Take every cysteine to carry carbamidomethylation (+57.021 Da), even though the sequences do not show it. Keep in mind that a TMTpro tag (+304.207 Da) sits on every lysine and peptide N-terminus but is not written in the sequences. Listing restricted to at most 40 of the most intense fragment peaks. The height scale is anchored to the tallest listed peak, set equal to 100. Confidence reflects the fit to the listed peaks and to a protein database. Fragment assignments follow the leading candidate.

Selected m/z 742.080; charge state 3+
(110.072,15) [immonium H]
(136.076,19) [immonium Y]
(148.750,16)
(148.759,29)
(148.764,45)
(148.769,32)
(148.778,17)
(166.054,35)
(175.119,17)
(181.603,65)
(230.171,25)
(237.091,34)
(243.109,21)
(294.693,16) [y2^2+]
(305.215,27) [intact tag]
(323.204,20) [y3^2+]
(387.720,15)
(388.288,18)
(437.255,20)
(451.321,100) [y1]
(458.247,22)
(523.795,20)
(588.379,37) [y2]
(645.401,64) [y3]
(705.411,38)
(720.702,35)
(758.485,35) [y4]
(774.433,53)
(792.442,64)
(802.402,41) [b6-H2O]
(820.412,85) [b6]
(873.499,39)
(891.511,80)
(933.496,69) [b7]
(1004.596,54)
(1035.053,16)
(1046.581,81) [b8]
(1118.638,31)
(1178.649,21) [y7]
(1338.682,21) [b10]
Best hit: ANEGGSLLYEQLGHK
Match confidence: 99%
Modified residues: only the fixed ones; Elemental formula: C86[13C]14H160N22[15N]4O30; Share of listed intensity explained: 44%; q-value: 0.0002; Protein's organism: Mus musculus; Neutral mass: 2223.218 Da; Order not fixed by the main ion series: A1-S6, Y9-E10

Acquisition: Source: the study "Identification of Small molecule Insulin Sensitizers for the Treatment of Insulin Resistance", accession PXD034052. The sample was sourced from Mus musculus. Conditions of this sample: multiplex: pooled TMTpro-16plex channels of mixed experimental conditions. The proteins underwent trypsin digestion. Acquisition: HCD on Orbitrap Eclipse.